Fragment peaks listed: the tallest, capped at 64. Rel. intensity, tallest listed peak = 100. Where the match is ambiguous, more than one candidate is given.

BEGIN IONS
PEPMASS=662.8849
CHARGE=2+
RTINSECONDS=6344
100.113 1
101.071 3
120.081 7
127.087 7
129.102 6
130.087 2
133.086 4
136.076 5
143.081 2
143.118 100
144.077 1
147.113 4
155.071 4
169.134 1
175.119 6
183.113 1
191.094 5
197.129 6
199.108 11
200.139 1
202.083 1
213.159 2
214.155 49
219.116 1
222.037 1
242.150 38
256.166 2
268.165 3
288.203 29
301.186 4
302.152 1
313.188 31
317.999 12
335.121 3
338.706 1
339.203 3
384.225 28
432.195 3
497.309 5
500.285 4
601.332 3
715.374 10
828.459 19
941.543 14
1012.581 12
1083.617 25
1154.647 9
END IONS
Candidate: [Carbamidomethyl]-IAAAILNTPDLR
ID confidence: 0.85
Formula: C58H101N17O18
Theoretical neutral mass: 1323.7510 Da
Error: +3.2 ppm
Protein: Aspartate aminotransferase, mitochondrial (GOT2, P00505)
Position in protein: 326-337
Species: Homo sapiens
Measured neutral mass: 1323.755 Da
Residues whose order the peaks leave open: P9-D10
Fragment assignments:
- y1, 175.119
- y2, 288.203
- y4, 500.285
- y5, 601.332
- y6, 715.374
- y7, 828.459
- y8, 941.543
- y9, 1012.581
- y10, 1083.617
- y11, 1154.647
- b2, 242.150
- b3, 313.188
- b4, 384.225
- b5, 497.309
- a1, 143.118
- a2, 214.155
- internal-AA, 143.081
- internal-TP, 199.108
- internal-AAI, 256.166

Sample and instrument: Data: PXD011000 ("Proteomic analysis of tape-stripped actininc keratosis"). Source organism: Homo sapiens. Sample conditions: material: skin stratum corneum (tape strip); clinical group: actinic keratosis lesion. Protease used: trypsin. Note that the data were acquired on Q Exactive with HCD fragmentation.